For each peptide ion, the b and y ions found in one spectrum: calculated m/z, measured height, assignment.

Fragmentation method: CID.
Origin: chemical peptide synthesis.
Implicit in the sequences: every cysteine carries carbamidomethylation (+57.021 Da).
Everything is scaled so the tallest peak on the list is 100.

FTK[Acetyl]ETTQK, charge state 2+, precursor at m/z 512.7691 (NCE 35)
147.113 1 y1
249.123 21 b2
275.171 3 y2
375.687 1 b6^2
376.219 13 y3
388.711 39 y6^2
419.229 13 b3
439.716 46 b7^2
477.267 26 y4
548.271 11 b4
606.309 54 y5
649.319 5 b5
750.367 2 b6
776.415 100 y6
877.463 12 y7
878.425 11 b7

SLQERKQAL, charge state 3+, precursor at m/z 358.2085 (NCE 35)
201.123 10 b2
308.200 1 y5^2
329.182 2 b3
372.722 5 y6^2
436.751 100 y7^2
471.262 4 b8^2
493.293 5 y8^2

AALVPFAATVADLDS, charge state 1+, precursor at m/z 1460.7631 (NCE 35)
599.355 2 b6
670.392 8 b7
720.341 2 y7
741.429 14 b8
791.378 3 y8
842.477 23 b9
862.415 3 y9
941.545 36 b10
1012.583 21 b11
1106.536 100 y11
1127.609 38 b12
1205.605 14 y12
1240.694 69 b13
1318.689 3 y13
1355.721 72 b14

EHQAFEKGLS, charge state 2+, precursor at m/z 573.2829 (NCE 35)
267.109 33 b2
395.167 17 b3
404.250 6 y4
464.220 11 b8^2
466.204 11 b4
508.762 22 y9^2
520.762 100 b9^2
533.293 22 y5
613.273 11 b5
680.361 17 y6
742.315 17 b6
751.398 33 y7
879.457 28 y8

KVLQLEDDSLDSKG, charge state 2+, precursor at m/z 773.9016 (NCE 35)
228.171 2 b2
291.166 28 y3
341.255 9 b3
406.193 10 y4
469.313 5 b4
471.251 2 b8^2
514.767 2 b9^2
519.277 5 y5
582.397 16 b5
606.309 42 y6
628.822 4 b11^2
660.320 5 y12^2
672.338 4 b12^2
709.854 4 y13^2
711.440 19 b6
721.336 34 y7
736.386 9 b13^2
826.467 35 b7
836.363 24 y8
941.494 51 b8
965.406 40 y9
1028.526 12 b9
1078.490 42 y10
1141.610 32 b10
1206.548 15 y11
1256.637 100 b11
1319.633 45 y12
1343.669 44 b12
1418.701 18 y13

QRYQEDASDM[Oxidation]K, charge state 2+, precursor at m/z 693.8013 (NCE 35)
294.148 55 y2
409.175 3 y3
496.207 9 y4
547.231 3 b9^2
551.721 6 y9^2
567.244 52 y5
576.289 6 b4
620.749 21 b10^2
629.772 15 y10^2
682.271 9 y6
705.331 9 b5
811.314 3 y7
820.358 58 b6
891.396 9 b7
978.428 9 b8
1093.454 100 b9
1102.436 6 y9
1240.490 18 b10

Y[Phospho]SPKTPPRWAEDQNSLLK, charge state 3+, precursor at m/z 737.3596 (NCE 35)
260.197 3 y2
329.136 11 b5^2
331.069 1 b2
351.711 1 y6^2
373.281 2 y3
426.189 1 b7^2
428.122 3 b3
460.313 3 y4
473.746 2 y8^2
504.239 4 b8^2
509.264 1 y9^2
556.217 5 b4
574.356 4 y5
597.279 3 b9^2
602.304 5 y10^2
632.797 2 b10^2
657.264 12 b5
680.354 10 y11^2
697.319 13 b11^2
702.414 17 y6
728.881 18 y12^2
754.832 16 b12^2
777.407 100 y13^2
817.441 6 y7
818.861 19 b13^2
827.931 42 y14^2
851.370 2 b7
875.883 9 b14^2
891.979 10 y15^2
919.399 6 b15^2
946.484 4 y8
975.941 8 b16^2
984.021 1 y17^2
1007.471 3 b8
1017.521 3 y9
1032.483 16 b17^2
1203.600 4 y10

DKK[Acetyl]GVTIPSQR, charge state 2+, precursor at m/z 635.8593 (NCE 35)
244.129 6 b2
300.677 1 y5^2
303.178 1 y2
390.210 2 y3
414.235 24 b3
429.246 3 y8^2
471.256 7 b4
487.262 100 y4
514.298 8 y9^2
548.803 3 b10^2
570.325 29 b5
578.346 31 y10^2
600.346 27 y5
671.372 7 b6
701.394 60 y6
784.456 42 b7
800.462 11 y7
857.484 80 y8
881.509 1 b8
1027.589 35 y9
1096.600 4 b10

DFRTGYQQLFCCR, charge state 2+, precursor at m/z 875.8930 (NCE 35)
642.249 2 y4
744.845 3 y11^2
755.333 2 y5
818.380 100 y12^2
868.395 5 b7
1011.450 1 y7
1109.537 2 b9
1231.535 2 y9
1256.606 1 b10
1332.582 2 y10

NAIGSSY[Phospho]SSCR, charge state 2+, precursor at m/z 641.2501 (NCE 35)
186.087 1 b2
299.171 29 b3
335.150 2 y2
356.193 5 b4
422.182 3 y3
443.225 2 b5
463.657 1 y7^2
492.168 2 y8^2
509.214 10 y4
530.257 3 b6
548.710 59 y9^2
584.229 5 y10^2
752.243 11 y5
773.287 2 b7
839.275 15 y6
860.319 2 b8
926.307 18 y7
947.351 2 b9
983.329 100 y8
1096.413 8 y9
1107.381 1 b10

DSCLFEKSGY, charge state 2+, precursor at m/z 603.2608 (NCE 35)
182.081 13 y1
203.066 2 b2
239.103 13 y2
326.135 10 y3
363.097 25 b3
422.216 2 y7^2
440.697 2 b7^2
454.230 40 y4
476.181 29 b4
484.213 2 b8^2
502.231 38 y8^2
512.724 14 b9^2
545.747 4 y9^2
583.272 56 y5
623.249 22 b5
730.341 100 y6
752.292 26 b6
843.425 29 y7
880.387 10 b7
967.419 21 b8
1003.455 5 y8
1024.440 39 b9

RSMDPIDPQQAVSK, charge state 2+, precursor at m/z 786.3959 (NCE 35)
234.145 1 y2
333.213 2 y3
375.181 2 b3
404.250 3 y4
490.208 84 b4
532.309 2 y5
584.774 4 b10^2
620.293 10 b11^2
669.827 6 b12^2
700.345 7 b6
713.343 3 b13^2
757.420 97 y7
815.372 100 b7
872.447 4 y8
1040.483 3 b9
1082.584 69 y10
1168.542 3 b10
1239.579 4 b11
1338.647 9 b12
1425.679 2 b13